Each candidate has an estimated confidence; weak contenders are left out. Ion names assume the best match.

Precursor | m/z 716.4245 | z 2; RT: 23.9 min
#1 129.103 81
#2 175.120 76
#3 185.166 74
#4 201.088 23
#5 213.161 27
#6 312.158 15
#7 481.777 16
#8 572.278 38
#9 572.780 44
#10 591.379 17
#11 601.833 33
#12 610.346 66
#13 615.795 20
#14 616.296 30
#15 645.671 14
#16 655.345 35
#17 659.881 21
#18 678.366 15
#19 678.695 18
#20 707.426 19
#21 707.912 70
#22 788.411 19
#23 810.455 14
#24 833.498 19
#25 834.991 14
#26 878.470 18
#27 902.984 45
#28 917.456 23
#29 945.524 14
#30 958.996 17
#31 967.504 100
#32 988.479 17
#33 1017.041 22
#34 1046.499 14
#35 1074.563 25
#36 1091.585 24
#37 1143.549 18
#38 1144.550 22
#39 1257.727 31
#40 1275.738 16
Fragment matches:
* 175.120 = y1+ +R
* 591.379 = y4+ +LFR
* 833.498 = y6+ +IE
* 481.777 = y7++ +E
* 1091.585 = y8+ +E
* 610.346 = y9++ +K
* 659.881 = y10++ +V
* 213.161 = b2+ +LV
* 1257.727 = b10+
* 945.524 = y7-NH3+
* 1074.563 = y8-NH3+
* 601.833 = y9-NH3++
* 185.166 = a2+
* 707.912 = parent-NH3++
Proposed sequence: LVKEEIELFRR
How sure: 99%
Monoisotopic mass: 1430.8245 Da
Protein's organism: Nitratidesulfovibrio vulgaris
Probable second peptide in the scan: AESPEEALEHYR (2+, m/z 715.83): b2+ 201.088, y6+ 788.411, y7+ 917.456, y8+ 1046.499, y9+ 1143.549

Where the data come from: The study's record names Nitratidesulfovibrio vulgaris str. Hildenborough and Methanococcus maripaludis S2. Conditions of this sample: material: whole cells; medium: CCMA medium, anaerobic, 37 °C; time: stationary phase. The proteins were cleaved with trypsin. Instrument = Orbitrap Exploris 480; fragmentation = HCD.